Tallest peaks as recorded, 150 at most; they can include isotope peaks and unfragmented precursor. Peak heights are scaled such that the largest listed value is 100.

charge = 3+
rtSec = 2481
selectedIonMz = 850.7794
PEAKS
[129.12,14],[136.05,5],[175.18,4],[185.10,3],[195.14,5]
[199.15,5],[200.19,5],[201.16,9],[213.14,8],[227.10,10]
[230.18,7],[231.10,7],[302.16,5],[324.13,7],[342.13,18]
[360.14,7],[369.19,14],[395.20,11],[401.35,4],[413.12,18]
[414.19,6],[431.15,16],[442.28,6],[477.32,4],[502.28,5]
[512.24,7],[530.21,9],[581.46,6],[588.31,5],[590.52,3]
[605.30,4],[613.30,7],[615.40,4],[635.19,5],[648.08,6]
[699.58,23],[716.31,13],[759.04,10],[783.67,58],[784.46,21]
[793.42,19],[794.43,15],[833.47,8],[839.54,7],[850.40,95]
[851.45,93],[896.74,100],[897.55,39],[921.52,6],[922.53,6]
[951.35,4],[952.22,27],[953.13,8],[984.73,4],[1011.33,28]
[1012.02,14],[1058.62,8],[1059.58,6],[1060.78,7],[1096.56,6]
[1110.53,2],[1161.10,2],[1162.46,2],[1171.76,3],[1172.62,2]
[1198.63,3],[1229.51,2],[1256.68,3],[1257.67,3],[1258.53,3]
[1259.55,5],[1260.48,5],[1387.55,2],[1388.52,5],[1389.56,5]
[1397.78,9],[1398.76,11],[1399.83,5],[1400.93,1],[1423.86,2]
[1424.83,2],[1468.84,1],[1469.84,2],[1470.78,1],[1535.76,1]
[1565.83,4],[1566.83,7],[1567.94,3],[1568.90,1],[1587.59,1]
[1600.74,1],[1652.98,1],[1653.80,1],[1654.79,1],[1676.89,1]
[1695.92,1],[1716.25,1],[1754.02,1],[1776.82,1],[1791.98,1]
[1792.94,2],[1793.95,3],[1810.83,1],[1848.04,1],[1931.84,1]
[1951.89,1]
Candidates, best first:
1) ETEAVTQPEPAPEIHKPDIVPPR: 99%
Modified residues: none; Molecular formula: C113H180N30O37; Theoretical neutral mass: 2549.3126 Da; Precursor mass error: +1.5 ppm; From protein: Y-box-binding protein 2-B (ybx2-b, P45441); Position in protein: 8-30; Species: Xenopus laevis; Observed mass: 2549.316 Da
Marked peaks: 175.18: y1; 185.10: y3^2+; 213.14: b2-H2O; 231.10: b2; 342.13: b3-H2O; 360.14: b3; 369.19: y3; 413.12: b4-H2O; 414.19: b4-H2O isotope; 431.15: b4; 512.24: b5-H2O; 530.21: b5; 581.46: y5; 699.58: y12^2+; 783.67: y14^2+; 793.42: y7; 896.74: y16^2+; 921.52: y8; 952.22: y17-NH3^2+; 1011.33: y18^2+; 1058.62: y9; 1059.58: y9 isotope; 1060.78: y19^2+; 1096.56: y20^2+; 1161.10: y21^2+; 1171.76: y10; 1172.62: y10 isotope; 1397.78: y12; 1468.84: y13; 1565.83: y14; 1791.98: y16

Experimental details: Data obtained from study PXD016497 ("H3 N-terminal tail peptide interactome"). The sample was taken from Xenopus laevis. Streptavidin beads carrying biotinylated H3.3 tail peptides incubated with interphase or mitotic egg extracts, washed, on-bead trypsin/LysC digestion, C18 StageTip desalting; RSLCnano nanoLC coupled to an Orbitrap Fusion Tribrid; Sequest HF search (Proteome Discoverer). Experimental condition: material: egg extract; extract: biotinylated H3.3 N-terminal tail peptide pull-down, streptavidin beads. The protease used was trypsin. Fragmented using HCD. Fragment masses are of low resolution, good to about 0.5 m/z.